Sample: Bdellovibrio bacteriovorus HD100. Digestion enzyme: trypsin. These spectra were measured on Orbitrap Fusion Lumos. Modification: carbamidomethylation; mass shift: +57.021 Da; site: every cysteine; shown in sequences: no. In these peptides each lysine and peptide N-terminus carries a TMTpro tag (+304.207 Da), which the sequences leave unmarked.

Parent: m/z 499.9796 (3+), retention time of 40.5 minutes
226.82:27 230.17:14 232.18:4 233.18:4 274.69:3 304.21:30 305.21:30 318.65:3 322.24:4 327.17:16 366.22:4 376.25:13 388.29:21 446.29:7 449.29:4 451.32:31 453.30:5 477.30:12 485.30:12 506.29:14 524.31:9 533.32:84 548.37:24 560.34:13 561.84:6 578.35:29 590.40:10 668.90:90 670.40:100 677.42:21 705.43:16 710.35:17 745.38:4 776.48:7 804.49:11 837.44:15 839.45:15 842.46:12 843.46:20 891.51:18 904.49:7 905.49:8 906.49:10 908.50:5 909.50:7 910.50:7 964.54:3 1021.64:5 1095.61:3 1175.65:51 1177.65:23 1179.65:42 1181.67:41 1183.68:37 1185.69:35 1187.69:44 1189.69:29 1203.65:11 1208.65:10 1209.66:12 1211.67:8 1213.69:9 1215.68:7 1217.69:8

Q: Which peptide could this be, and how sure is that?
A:
1. ATTVVDRK (very strong)

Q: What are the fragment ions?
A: 451.32 y(1); 304.21 y(2)^2; 1021.64 y(6); 561.84 y(7)^2; 376.25 b(1); 477.30 b(2); 578.35 b(3); 677.42 b(4); 776.48 b(5); 891.51 b(6); 524.31 b(7)^2; 590.40 y(2)-NH3; 705.43 y(3)-NH3; 804.49 y(4)-NH3; 560.34 b(3)-H2O; 305.21 tag ion

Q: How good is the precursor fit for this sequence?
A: m/z calculated: 499.9797. Resulting error: -0.1 ppm.

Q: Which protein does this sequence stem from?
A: UDP-N-acetylmuramoyl-L-alanyl-D-glutamate--2,6-diaminopimelate ligase (murE, Q6MIF4), residues 440 to 447.